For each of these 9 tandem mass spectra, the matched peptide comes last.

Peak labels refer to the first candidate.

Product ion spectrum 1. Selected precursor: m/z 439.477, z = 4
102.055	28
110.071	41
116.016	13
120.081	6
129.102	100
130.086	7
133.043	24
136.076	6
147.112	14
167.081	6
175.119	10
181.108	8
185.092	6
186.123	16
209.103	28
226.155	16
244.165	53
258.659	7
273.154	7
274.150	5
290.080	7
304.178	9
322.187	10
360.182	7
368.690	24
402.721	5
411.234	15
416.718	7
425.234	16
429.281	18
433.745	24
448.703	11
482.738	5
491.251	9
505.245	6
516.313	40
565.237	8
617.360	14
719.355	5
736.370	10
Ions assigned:
147.112,y1 +K
244.165,y2 +P
429.281,y4 +GK
516.313,y5 +S
258.659,y5++
617.360,y6 +T
209.103,b2 +HA
322.187,b3 +L
736.370,b7
368.690,b7++
425.234,b8++ +I
505.245,b9++ +C[Carbamidomethyl]
129.102,y1-H2O
130.086,y1-NH3
226.155,y2-H2O
304.178,b3-H2O
274.150,b5-NH3++
416.718,b8-NH3++
181.108,a2
186.123,internal GK
273.154,internal SGK
290.080,internal C[Carbamidomethyl]E
102.055,E immonium
110.071,H immonium
133.043,C(cam) immonium
Proposed peptide: HALKNGDIC[Carbamidomethyl]ETSGKPK
Conf.: confident, 99%

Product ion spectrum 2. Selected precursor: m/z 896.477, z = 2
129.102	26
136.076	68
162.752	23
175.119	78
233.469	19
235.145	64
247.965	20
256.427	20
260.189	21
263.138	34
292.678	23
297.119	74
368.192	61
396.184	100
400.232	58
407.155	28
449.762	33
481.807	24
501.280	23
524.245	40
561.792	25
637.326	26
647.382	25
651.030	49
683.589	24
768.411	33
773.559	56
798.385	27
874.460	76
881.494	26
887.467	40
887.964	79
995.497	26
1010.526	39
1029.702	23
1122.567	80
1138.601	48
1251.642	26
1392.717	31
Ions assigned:
175.119,y1 +R
400.232,y3 +PQ
501.280,y4 +T
449.762,y7++ +IQR
297.119,b3 +[Gln->pyro-Glu]-QAN
396.184,b4 +V
524.245,b5 +Q
637.326,b6 +I
1392.717,b12
768.411,y6-NH3
881.494,y7-NH3
1010.526,y8-NH3
1138.601,y9-NH3
368.192,a4
887.467,precursor-H2O++
887.964,precursor-NH3++
Proposed peptide: [Gln->pyro-Glu]-QANVQIQEIQRTPQR
Conf.: confident, 99%

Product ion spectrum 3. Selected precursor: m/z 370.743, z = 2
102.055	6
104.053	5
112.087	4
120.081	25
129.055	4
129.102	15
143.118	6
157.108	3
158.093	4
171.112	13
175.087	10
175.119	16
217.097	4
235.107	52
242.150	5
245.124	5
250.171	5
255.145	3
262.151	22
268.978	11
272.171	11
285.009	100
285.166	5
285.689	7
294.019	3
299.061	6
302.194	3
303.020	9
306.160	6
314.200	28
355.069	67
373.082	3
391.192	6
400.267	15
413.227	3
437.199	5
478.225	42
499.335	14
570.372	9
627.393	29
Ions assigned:
175.119,y1 +R
400.267,y3 +PK
499.335,y4 +V
250.171,y4++
570.372,y5 +A
285.689,y5++
627.393,y6 +G
314.200,y6++
171.112,b2 +LG
242.150,b3 +A
157.108,y1-H2O
158.093,y1-NH3
143.118,a2
112.087,R-NH3 immonium
Proposed peptide: LGAVPKR
Conf.: probable, 95%

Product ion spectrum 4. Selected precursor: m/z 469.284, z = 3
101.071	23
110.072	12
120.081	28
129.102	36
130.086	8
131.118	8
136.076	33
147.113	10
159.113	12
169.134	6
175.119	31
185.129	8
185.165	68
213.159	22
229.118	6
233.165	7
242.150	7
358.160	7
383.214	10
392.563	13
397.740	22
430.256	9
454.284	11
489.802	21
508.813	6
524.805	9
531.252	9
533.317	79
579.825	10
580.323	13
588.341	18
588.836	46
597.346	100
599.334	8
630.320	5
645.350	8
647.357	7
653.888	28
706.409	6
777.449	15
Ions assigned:
175.119,y1 +R
383.214,y3 +HA
397.740,y7++
454.284,y8++ +L
489.802,y9++ +A
533.317,y10++ +S
597.346,y11++ +Q
653.888,y12++ +L
213.159,b2 +VL
706.409,y6-NH3
777.449,y7-NH3
524.805,y10-NH3++
588.341,y11-H2O++
588.836,y11-NH3++
185.165,a2
185.129,internal AL
242.150,internal LQ
101.071,Q immonium
110.072,H immonium
Proposed peptide: VLQSALAAIRHAR
Conf.: confident, 99%

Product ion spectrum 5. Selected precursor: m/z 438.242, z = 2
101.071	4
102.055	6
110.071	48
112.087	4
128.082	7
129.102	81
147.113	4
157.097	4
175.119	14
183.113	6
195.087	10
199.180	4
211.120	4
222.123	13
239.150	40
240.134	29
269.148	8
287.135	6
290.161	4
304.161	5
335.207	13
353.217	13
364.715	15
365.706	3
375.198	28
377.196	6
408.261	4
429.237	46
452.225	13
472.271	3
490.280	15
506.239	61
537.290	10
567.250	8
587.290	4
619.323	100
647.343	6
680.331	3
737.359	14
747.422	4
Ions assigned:
304.161,y2 +RE
375.198,y3 +A
506.239,y4 +M
619.323,y5 +L
747.422,y6 +K
364.715,b6++
287.135,y2-NH3
239.150,b2-H2O
240.134,b2-NH3
353.217,b3-NH3
101.071,a1
429.237,precursor-H2O++
472.271,internal LMAR
102.055,E immonium
112.087,R-NH3 immonium
Proposed peptide: QKLMARE
Conf.: confident, 99%

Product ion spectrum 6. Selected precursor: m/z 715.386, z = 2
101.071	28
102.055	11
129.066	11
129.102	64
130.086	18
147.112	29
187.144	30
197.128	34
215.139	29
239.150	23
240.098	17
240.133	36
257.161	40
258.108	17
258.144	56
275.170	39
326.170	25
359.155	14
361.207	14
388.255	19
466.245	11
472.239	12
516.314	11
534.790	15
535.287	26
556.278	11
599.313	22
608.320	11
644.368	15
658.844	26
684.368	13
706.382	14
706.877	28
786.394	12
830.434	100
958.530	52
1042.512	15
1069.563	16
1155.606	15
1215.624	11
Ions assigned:
147.112,y1 +K
275.170,y2 +Q
388.255,y3 +I
516.314,y4 +Q
644.368,y5 +Q
830.434,y7 +GE
958.530,y8 +K
1215.624,y10 +EQ
608.320,y10++
658.844,y11++ +T
215.139,b2 +LT
472.239,b4 +EQ
786.394,b7 +KGE
1042.512,b9 +QQ
1155.606,b10 +I
129.102,y1-H2O
130.086,y1-NH3
257.161,y2-H2O
258.144,y2-NH3
1069.563,y9-NH3
534.790,y9-H2O++
535.287,y9-NH3++
599.313,y10-H2O++
197.128,b2-H2O
326.170,b3-H2O
187.144,a2
706.382,precursor-H2O++
706.877,precursor-NH3++
240.098,internal EQ-H2O
258.108,internal EQ
359.155,internal TEQ
101.071,Q immonium
102.055,E immonium
Proposed peptide: LTEQKGEQQIQK
Conf.: confident, 99%

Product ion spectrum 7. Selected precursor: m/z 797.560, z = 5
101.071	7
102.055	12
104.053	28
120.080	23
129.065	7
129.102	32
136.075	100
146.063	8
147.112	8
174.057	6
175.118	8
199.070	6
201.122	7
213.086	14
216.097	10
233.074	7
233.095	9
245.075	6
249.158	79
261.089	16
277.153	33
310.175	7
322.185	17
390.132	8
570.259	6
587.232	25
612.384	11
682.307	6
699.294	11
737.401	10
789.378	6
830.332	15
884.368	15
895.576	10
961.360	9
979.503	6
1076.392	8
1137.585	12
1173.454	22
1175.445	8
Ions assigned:
147.112,y1 +K
310.175,y2 +Y
570.259,y4 +EM
699.294,y5 +E
830.332,y6 +M
961.360,y7 +M
1076.392,y8 +D
1173.454,y9 +P
587.232,y9++
277.153,b2 +YL
129.102,y1-H2O
249.158,a2
201.122,internal VT
213.086,internal PD
216.097,internal SQ
233.095,internal ME-CO
245.075,internal ED
261.089,internal ME
390.132,internal MEE
101.071,Q immonium
102.055,E immonium
104.053,M immonium
120.080,F immonium
136.075,Y immonium
Proposed peptide: YLMEEDEDAYKKQFSQYIKNSVTPDMMEEMYK
Conf.: probable, 90%

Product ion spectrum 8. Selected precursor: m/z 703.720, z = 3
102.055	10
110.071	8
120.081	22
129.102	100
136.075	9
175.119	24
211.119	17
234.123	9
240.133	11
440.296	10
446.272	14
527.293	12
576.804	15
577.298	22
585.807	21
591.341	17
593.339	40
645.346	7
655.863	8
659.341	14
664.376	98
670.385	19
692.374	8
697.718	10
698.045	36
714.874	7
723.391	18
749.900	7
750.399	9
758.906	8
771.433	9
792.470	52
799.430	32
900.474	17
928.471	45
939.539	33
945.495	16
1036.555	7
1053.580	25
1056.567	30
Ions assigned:
175.119,y1 +R
446.272,y4 +ASL
593.339,y5 +F
664.376,y6 +A
792.470,y7 +K
939.539,y8 +F
1053.580,y9 +N
527.293,y9++
591.341,y10++ +K
655.863,y11++ +E
440.296,b4
670.385,b6 +TE
799.430,b7 +E
928.471,b8 +E
1056.567,b9 +K
585.807,b10++ +N
659.341,b11++ +F
723.391,b12++ +K
758.906,b13++ +A
1036.555,y9-NH3
211.119,b2-NH3
576.804,b10-H2O++
577.298,b10-NH3++
714.874,b12-NH3++
749.900,b13-H2O++
750.399,b13-NH3++
771.433,a7
900.474,a8
697.718,precursor-H2O+++
698.045,precursor-NH3+++
102.055,E immonium
120.081,F immonium
Proposed peptide: ARVITEEEKNFKAFASLR
Conf.: confident, 99%

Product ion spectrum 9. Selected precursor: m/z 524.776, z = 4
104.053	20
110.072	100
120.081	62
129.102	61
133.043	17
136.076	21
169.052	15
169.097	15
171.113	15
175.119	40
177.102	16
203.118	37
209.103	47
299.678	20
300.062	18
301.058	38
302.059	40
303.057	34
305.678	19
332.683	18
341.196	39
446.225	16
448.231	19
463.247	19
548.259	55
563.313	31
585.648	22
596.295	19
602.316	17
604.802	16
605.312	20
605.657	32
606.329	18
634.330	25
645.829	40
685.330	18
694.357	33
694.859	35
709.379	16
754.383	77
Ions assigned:
754.383,y7
446.225,y8++ +H
602.316,y12++
645.829,y13++ +S
694.357,y14++ +P
209.103,b2 +AH
596.295,b5 +KMQ
709.379,b6 +L
129.102,y1-H2O
104.053,M immonium
110.072,H immonium
694.859,y14++ iso1
Proposed peptide: AHKMQLPSAAGLHPTGHQSK
Conf.: probable, 90%

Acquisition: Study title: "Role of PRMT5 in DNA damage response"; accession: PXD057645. Organism(s): Homo sapiens. The study examines PRMT5, a symmetric arginine dimethyltransferase, and its interacting nuclear and mitochondrial proteins in human cells, and evaluates arginine methylation of these partners. Peptides were generated by digestion with trypsin. Spectra from Orbitrap Exploris 240, fragmentation method HCD.